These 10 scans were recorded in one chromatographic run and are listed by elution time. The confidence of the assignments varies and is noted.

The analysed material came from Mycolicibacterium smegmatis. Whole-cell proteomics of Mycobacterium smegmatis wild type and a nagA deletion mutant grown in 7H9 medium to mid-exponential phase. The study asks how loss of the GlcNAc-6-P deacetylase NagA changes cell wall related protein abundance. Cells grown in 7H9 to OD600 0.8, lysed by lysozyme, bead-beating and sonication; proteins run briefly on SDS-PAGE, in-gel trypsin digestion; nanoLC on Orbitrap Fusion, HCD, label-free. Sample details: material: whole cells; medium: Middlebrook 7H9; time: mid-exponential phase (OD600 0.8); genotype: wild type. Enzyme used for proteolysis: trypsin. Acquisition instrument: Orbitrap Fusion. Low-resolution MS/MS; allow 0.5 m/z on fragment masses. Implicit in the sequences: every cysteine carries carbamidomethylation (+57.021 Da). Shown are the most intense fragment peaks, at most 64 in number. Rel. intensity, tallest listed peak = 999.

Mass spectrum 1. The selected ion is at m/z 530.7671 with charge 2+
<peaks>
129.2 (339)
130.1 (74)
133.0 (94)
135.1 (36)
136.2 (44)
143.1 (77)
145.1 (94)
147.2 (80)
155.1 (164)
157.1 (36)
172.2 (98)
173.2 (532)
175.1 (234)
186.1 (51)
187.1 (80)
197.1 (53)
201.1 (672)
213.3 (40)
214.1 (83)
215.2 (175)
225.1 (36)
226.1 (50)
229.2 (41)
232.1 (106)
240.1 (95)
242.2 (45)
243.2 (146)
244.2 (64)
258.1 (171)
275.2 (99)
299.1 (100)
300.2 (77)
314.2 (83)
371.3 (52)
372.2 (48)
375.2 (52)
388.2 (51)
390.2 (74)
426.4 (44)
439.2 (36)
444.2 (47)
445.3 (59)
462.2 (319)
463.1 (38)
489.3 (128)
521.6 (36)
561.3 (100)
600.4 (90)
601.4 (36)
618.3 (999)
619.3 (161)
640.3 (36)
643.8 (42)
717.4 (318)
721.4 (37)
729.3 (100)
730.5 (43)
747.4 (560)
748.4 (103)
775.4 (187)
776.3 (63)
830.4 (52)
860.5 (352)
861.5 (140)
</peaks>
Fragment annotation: {"y(1)-H2O": 157.1, "a(2)": 173.2, "y(1)": 175.1, "b(2)": 201.1, "b(3)": 314.2, "y(3)": 375.2, "y(4)-H2O": 444.2, "y(4)-NH3": 445.3, "y(4)": 462.2, "y(4) M+1": 463.1, "y(5)": 561.3, "y(6)-H2O": 600.4, "y(6)-H2O M+1": 601.4, "y(6)": 618.3, "y(6) M+1": 619.3, "y(7)-H2O or a(8)": 729.3, "y(7)": 747.4, "y(7) M+1": 748.4, "y(8)": 860.5, "y(8) M+1": 861.5}
Leading candidate: AELEGVSAER
Match probability: 99%
Runners-up: none
Monoisotopic mass: 1059.5197 Da; Explained intensity: 55%; Bond coverage: 7 of 9; Neutral mass: 1059.520 Da; Order taken from the database: A1-E2, A8-E9

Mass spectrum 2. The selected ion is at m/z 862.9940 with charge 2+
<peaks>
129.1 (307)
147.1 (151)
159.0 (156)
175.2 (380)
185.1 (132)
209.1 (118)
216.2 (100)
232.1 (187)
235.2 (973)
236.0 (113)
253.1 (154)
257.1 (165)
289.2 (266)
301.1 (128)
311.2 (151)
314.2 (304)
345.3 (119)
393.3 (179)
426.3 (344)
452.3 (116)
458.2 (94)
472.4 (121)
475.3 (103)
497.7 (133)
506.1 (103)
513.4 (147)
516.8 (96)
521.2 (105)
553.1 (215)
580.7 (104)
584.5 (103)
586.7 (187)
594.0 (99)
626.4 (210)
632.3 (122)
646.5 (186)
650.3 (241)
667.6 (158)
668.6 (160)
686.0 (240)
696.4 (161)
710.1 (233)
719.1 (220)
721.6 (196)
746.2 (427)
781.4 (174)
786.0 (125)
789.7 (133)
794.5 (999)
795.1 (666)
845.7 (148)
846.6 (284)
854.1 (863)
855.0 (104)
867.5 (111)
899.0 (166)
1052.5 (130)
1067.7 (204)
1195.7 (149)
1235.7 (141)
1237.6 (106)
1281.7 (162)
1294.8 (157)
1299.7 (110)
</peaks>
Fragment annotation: {"y(1)-H2O": 129.1, "y(1)": 147.1, "b(2)": 235.2, "y(3)": 289.2, "b(3)-H2O": 314.2, "y(4)": 426.3, "b(12)^2": 594.0, "y(6)": 626.4, "b(14)^2": 719.1, "y(15)^2": 746.2, "y(16)^2": 794.5, "prec-H2O^2": 854.1, "y(11)": 1067.7, "y(12)": 1195.7, "b(13)-H2O": 1281.7, "y(13)": 1294.8, "b(13)": 1299.7}
Leading candidate: HPPVVQGVTLASLHAAK
Match probability: 99%
Runners-up: none
Monoisotopic mass: 1723.9733 Da; Explained intensity: 44%; Bond coverage: 10 of 16; Neutral mass: 1723.973 Da; Order taken from the database: P3-V4, G7-A11

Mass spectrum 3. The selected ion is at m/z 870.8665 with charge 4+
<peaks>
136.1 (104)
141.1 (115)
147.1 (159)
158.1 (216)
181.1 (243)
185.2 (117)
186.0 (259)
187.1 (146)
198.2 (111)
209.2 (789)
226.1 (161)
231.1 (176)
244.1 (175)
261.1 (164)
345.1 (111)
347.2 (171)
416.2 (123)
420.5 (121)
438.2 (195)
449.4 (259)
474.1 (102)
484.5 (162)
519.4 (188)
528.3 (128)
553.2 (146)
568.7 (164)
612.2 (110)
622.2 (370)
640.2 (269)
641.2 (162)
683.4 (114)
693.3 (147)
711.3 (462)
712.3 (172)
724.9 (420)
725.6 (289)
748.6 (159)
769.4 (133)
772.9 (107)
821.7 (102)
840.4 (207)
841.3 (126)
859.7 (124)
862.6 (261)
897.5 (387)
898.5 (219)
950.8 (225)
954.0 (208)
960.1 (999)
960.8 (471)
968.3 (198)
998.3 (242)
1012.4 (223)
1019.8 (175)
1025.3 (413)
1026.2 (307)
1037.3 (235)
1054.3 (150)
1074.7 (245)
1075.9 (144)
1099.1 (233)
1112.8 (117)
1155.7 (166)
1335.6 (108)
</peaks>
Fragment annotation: {"y(2)": 147.1, "a(2)": 181.1, "b(2)": 209.2, "y(3)-NH3": 244.1, "y(3)": 261.1, "b(5)": 438.2, "b(10)^2": 449.4, "b(12)^2": 528.3, "b(6)": 553.2, "a(7)": 612.2, "b(7)-H2O": 622.2, "b(7)": 640.2, "a(8)": 683.4, "b(8)-H2O": 693.3, "b(8)": 711.3, "b(8) M+1": 712.3, "b(24)^3": 821.7, "b(9)": 840.4, "b(9) M+1": 841.3, "b(26)^3": 859.7, "b(10)": 897.5, "b(10) M+1": 898.5, "b(29)^3": 960.1, "b(11)": 968.3, "b(12)-H2O": 1037.3}
Leading candidate: HAGGDDSAEGASVIDFAQHDSQHEGGDGELTENAG
Match probability: 90%
Runners-up: none
Monoisotopic mass: 3479.4370 Da; Explained intensity: 46%; Bond coverage: 14 of 34; Neutral mass: 3479.437 Da; Order taken from the database: H1-A2, G3-D5, V13-E24, D27-E29, L30-E32, A34-G35

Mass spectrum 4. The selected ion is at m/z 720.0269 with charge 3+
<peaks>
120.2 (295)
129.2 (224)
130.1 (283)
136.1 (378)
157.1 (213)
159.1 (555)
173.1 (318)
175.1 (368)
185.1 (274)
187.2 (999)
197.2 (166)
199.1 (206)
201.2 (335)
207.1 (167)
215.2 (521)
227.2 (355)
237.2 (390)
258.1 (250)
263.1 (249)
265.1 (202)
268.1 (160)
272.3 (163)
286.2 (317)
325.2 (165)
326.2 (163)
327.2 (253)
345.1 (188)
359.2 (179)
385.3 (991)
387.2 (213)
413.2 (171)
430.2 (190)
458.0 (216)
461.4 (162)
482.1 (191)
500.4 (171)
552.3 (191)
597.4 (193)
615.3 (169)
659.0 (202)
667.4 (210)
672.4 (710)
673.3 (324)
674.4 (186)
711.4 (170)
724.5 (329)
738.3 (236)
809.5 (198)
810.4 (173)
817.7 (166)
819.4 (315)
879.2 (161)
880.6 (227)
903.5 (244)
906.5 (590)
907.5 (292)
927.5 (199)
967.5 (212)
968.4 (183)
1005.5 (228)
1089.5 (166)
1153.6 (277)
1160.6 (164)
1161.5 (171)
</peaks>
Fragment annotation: {"Imm-F": 120.2, "y(1)-H2O": 157.1, "y(1)": 175.1, "b(5)^2": 286.2, "b(3)-H2O": 325.2, "y(3)": 385.3, "y(4)": 500.4, "y(5)": 615.3, "y(6) or b(6)": 672.4, "y(7)": 819.4, "y(8)": 906.5, "y(8) M+1": 907.5, "b(9)": 927.5, "y(9)": 1005.5, "b(11)": 1153.6}
Leading candidate: DKVLDTPSAPEVSFGDDPLR
Match probability: 99%
Runners-up: none
Monoisotopic mass: 2157.0590 Da; Explained intensity: 30%; Bond coverage: 9 of 19; Neutral mass: 2157.059 Da; Order taken from the database: D1-D5, T6-A9, P10-E11, F14-G15, P18-L19

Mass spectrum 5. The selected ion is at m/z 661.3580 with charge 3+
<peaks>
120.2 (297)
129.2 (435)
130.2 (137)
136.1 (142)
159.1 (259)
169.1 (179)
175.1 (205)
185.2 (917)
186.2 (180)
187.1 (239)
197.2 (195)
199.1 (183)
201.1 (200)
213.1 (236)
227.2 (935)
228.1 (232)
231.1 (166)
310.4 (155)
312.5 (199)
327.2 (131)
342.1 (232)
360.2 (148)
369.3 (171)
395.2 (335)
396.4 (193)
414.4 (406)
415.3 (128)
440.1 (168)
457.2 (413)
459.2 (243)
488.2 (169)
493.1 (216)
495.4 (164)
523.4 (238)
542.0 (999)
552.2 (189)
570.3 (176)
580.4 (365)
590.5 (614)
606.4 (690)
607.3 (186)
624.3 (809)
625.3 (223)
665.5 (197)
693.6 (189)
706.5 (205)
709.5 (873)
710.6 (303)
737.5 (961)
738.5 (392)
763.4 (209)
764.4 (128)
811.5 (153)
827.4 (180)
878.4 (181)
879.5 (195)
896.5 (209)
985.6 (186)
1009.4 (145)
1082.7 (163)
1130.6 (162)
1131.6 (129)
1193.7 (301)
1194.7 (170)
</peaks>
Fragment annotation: {"Imm-F": 120.2, "b(3)": 327.2, "b(7)^2": 369.3, "y(7)^2": 395.2, "a(5)": 495.4, "b(5)": 523.4, "b(16)^3": 580.4, "b(6)-H2O": 606.4, "b(6)-H2O M+1": 607.3, "b(6)": 624.3, "b(6) M+1": 625.3, "b(7)": 737.5, "b(7) M+1": 738.5, "y(16)^2": 878.4, "b(11)": 1193.7, "b(11) M+1": 1194.7}
Leading candidate: ARVPVTLPEDDLFKGVEP
Match probability: 90%
Runners-up: none
Monoisotopic mass: 1981.0520 Da; Explained intensity: 30%; Bond coverage: 7 of 17; Neutral mass: 1981.052 Da; Order taken from the database: A1-R2, P4-V5, P8-D11, L12-V16, E17-P18

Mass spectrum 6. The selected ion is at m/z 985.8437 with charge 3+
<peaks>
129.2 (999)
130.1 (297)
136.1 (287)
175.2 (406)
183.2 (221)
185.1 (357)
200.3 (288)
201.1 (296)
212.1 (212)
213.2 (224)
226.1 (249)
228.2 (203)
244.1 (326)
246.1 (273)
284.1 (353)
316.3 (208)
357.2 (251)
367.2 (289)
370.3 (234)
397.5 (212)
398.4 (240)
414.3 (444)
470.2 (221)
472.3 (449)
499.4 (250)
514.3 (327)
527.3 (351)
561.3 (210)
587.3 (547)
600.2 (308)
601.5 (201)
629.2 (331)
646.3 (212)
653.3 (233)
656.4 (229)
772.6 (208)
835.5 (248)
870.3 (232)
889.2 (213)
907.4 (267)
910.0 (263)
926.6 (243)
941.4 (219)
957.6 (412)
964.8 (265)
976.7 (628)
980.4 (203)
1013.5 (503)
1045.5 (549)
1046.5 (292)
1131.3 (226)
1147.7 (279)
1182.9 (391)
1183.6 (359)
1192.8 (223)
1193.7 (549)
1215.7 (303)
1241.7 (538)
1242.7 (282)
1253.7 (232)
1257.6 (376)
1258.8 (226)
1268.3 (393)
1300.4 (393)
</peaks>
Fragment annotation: {"y(1)": 175.2, "a(2)": 201.1, "y(2)-H2O": 228.2, "y(2)": 246.1, "b(3)": 357.2, "b(4)": 414.3, "y(4)": 472.3, "a(5)": 499.4, "b(5)": 527.3, "y(5)": 587.3, "y(25)^3": 910.0, "y(17)^2": 957.6, "y(9)": 1013.5, "y(11)": 1257.6, "y(11) M+1": 1258.8, "y(24)^2": 1300.4}
Leading candidate: IDKGLAEEADGVQLMKPM(+15.99)PTLDDLLAR
Match probability: 65%
Runners-up: IDKGLAEEADGVQLM(+15.99)KPMPTLDDLLAR (25%)
Too few site-determining ions to place the modification firmly.
Neutral mass: 2954.509 Da

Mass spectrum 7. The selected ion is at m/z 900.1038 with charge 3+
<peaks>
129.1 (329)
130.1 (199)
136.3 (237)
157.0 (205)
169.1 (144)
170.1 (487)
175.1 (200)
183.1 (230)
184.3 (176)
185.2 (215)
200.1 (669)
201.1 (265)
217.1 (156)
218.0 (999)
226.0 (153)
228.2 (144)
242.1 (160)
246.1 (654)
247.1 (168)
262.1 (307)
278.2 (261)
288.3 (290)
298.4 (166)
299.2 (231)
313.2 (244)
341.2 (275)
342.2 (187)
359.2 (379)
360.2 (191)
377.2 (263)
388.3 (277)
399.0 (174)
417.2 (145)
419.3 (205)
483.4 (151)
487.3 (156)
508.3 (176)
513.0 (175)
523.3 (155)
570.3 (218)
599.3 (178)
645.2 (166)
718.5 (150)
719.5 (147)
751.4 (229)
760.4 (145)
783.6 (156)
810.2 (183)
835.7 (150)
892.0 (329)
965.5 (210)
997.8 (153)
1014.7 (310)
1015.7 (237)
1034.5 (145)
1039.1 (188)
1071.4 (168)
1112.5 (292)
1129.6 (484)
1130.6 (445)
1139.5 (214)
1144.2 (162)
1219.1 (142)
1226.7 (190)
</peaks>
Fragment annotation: {"a(1)": 129.1, "y(1)-H2O": 157.0, "y(1)": 175.1, "y(2)": 262.1, "y(3)-H2O": 341.2, "y(3)": 359.2, "y(11)^2 or b(11)^2": 599.3, "b(14)^2": 751.4, "b(23)^2": 1219.1}
Leading candidate: RQGWKAVAAVEFGTDDGSHPETPSR
Match probability: 45%
Runners-up: NMIQAFFLDM(+15.99)QTINGGGSRPDGIAK picked at isotope +1 (20%); none of these (35%)
More than one sequence is compatible with the scan.
Neutral mass: 2697.290 Da

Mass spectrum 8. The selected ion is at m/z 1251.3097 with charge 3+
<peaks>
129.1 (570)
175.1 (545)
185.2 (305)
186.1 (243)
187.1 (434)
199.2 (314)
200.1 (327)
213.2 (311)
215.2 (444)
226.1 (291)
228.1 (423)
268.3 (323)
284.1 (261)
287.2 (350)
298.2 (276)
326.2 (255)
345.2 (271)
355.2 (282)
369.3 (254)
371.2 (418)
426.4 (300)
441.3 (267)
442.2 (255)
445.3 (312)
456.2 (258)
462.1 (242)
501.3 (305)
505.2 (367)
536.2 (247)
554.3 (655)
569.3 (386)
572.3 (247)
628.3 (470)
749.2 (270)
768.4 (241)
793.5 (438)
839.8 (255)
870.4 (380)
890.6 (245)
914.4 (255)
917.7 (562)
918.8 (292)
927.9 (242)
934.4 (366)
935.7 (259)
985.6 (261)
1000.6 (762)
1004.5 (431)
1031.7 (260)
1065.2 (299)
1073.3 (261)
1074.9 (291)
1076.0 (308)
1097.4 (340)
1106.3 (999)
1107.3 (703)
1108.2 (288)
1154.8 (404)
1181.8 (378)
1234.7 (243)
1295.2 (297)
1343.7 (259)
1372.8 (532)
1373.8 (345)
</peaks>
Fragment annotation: {"y(1)": 175.1, "a(2)": 187.1, "b(2)": 215.2, "b(3)-H2O": 298.2, "a(4)": 345.2, "b(4)-H2O": 355.2, "b(5)": 501.3, "b(6)-H2O": 554.3, "b(6)": 572.3, "b(8)": 768.4, "y(8)": 917.7, "y(8) M+1": 918.8, "y(20)^2": 1000.6, "y(9)": 1004.5, "b(24)-H2O^2": 1181.8, "y(13)": 1372.8, "y(13) M+1": 1373.8}
Leading candidate: TLTGQAPVAVM(+15.99)VGHM(+15.99)QVPGLTGSDPASLSPAAYNLLR
Match probability: 90%
Runners-up: none
Monoisotopic mass: 3750.9073 Da; Explained intensity: 31%; Bond coverage: 9 of 36; Neutral mass: 3750.907 Da; Order taken from the database: T1-L2, T3-Q5, P7-V8, A9-V17, P18-D24, P25-L28, P30-L36

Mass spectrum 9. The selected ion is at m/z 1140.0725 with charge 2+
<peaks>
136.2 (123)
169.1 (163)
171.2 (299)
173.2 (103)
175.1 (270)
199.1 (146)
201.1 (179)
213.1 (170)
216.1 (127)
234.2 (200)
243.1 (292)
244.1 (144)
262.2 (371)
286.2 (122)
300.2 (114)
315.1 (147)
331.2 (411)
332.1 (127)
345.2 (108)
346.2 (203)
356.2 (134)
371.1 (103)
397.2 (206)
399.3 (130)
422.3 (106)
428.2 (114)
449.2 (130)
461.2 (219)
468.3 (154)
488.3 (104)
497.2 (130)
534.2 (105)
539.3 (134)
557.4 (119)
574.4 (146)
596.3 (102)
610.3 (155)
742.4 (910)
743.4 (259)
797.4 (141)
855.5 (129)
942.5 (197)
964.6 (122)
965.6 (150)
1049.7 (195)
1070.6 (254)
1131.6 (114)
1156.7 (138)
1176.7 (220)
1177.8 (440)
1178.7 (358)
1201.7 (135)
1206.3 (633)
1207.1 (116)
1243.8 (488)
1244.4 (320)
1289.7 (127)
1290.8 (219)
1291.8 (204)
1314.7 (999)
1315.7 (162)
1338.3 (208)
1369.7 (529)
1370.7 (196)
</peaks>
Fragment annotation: {"Imm-Y": 136.2, "y(2)-NH3": 201.1, "a(2)": 234.2, "b(2)": 262.2, "b(3)-H2O": 331.2, "y(4)": 346.2, "y(5)": 461.2, "y(6)": 574.4, "y(8)": 742.4, "y(8) M+1": 743.4, "b(7)": 797.4, "y(9)": 855.5, "y(10)": 942.5, "y(12)": 1070.6, "y(13)": 1201.7, "y(15)": 1369.7, "y(15) M+1": 1370.7}
Leading candidate: NFSYGLDLPAMGASLPALDAGAK
Match probability: 99%
Runners-up: none
Monoisotopic mass: 2278.1304 Da; Explained intensity: 33%; Bond coverage: 11 of 22; Neutral mass: 2278.130 Da; Order taken from the database: N1-F2, S3-D7, P9-A10, G12-A13, P16-A17, A20-K23

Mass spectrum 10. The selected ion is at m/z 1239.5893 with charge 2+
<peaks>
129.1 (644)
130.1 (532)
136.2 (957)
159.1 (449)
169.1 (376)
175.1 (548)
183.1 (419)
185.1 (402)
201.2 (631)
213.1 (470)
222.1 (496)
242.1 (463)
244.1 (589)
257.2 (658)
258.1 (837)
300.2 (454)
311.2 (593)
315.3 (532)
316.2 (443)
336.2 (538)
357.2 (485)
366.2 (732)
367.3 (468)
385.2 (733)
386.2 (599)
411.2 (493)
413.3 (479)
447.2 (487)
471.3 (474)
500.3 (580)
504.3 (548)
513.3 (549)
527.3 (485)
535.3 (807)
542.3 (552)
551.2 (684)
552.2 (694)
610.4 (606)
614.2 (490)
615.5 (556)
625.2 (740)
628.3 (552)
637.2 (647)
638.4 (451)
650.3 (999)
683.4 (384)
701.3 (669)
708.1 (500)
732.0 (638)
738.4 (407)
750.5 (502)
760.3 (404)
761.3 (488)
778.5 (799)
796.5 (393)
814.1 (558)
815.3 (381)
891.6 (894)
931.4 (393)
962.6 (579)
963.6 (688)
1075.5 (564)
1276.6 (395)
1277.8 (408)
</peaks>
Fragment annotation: {"y(1)-H2O": 129.1, "Imm-Y": 136.2, "a(2)": 175.1, "b(2)-H2O": 185.1, "y(2)-H2O": 257.2, "b(3)": 366.2, "y(4)": 535.3, "y(5)": 650.3, "b(6)": 701.3, "y(6)": 778.5, "y(7)": 891.6, "y(8)": 962.6, "y(9)": 1075.5, "y(11)": 1276.6}
Leading candidate: SDYMGM(+15.99)LGTVMNSLALQDFLQK
Match probability: 45%
Runners-up: SDYM(+15.99)GMLGTVMNSLALQDFLQK (40%); none of these (15%)
Too few site-determining ions to place the modification firmly.
Neutral mass: 2477.164 Da